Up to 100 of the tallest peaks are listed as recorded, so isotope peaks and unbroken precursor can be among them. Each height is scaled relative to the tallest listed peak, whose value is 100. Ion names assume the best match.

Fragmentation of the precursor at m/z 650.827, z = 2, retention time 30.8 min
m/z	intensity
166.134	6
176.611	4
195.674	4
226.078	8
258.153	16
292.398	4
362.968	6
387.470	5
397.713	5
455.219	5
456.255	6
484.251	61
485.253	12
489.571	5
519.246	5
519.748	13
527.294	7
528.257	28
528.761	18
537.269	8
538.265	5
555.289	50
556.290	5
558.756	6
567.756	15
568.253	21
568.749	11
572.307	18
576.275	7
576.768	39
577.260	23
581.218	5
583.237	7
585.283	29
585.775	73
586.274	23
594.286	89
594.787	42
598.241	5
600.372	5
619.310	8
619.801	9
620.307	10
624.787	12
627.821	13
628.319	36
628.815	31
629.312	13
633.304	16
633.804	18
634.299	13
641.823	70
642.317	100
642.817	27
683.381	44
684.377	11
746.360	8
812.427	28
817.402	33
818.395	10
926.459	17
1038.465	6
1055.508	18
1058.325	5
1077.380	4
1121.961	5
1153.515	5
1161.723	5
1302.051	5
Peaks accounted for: 746.36 -> y6 | 817.40 -> y7 | 258.15 -> b2 | 484.25 -> b4 | 555.29 -> b5 | 683.38 -> b6 | 812.43 -> b7 | 926.46 -> b8 | 1055.51 -> b9 | 528.26 -> b9²⁺ | 585.28 -> b10²⁺ | 537.27 -> b5-H2O | 538.27 -> b5-NH3 | 397.71 -> b7-H2O²⁺ | 455.22 -> b8-NH3²⁺ | 1038.47 -> b9-NH3 | 519.25 -> b9-H2O²⁺ | 519.75 -> b9-NH3²⁺ | 576.28 -> b10-H2O²⁺ | 576.77 -> b10-NH3²⁺ | 456.26 -> a4 | 527.29 -> a5 | 641.82 -> prec-H2O²⁺ | 642.32 -> prec-NH3²⁺ | 485.25 -> b4 M+1 | 528.76 -> b9²⁺ M+1 | 556.29 -> b5 M+1 | 642.82 -> prec-NH3²⁺ M+1
Proposed peptide: RTPEAKENENI (0.99)
Modifications: none; Chemical formula: C53H89N17O21; Calculated mass: 1299.6419 Da; Intensity explained: 52%; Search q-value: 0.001; From protein: Bridging integrator 2 (BIN2, Q9UBW5); Order not fixed by the main ion series: R1-T2, P3-E4

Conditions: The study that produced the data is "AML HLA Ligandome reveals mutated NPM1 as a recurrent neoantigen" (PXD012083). Sample species: Homo sapiens. Conditions of this sample: material: peripheral blood mononuclear cells; clinical group: acute myeloid leukemia; extract: HLA-bound peptides (immunoprecipitation). Keep in mind that nobody digested this sample with a protease before measuring it. Fragmentation mode: CID.